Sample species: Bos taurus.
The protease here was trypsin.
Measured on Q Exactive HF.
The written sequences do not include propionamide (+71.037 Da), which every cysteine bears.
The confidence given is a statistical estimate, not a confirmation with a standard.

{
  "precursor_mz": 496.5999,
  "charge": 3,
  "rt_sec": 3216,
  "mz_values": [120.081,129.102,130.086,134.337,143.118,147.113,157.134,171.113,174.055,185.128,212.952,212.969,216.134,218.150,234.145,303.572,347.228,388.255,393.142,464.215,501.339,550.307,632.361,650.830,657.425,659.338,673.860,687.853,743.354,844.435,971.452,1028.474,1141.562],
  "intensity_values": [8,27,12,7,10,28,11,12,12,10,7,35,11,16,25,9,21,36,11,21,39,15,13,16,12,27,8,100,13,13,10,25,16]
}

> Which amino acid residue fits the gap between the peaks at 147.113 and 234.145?
Spacing 87.032 -> serine (S), residue mass 87.032.

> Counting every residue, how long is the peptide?
13 amino acid residues.

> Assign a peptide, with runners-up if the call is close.
LGW[+31.9898]VRPDLGDLSK (0.90)

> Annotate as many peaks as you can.
y1-H2O: 129.102
y1-NH3: 130.086
a2: 143.118
y1: 147.113
b2: 171.113
y2-H2O: 216.134
y2: 234.145
y3: 347.228
y10^2+: 550.307
y6: 632.361
y11-NH3^2+: 650.830
y11^2+: 659.338
y12^2+: 687.853
y8: 844.435
b10: 1141.562

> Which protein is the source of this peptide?
NADH dehydrogenase [ubiquinone] 1 alpha subcomplex subunit 8 (NDUFA8, P42029), residues 115 to 127.

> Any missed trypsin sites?
No missed cleavages.

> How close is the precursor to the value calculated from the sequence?
With a calculated m/z of 496.5999, the error comes to -0.1 ppm.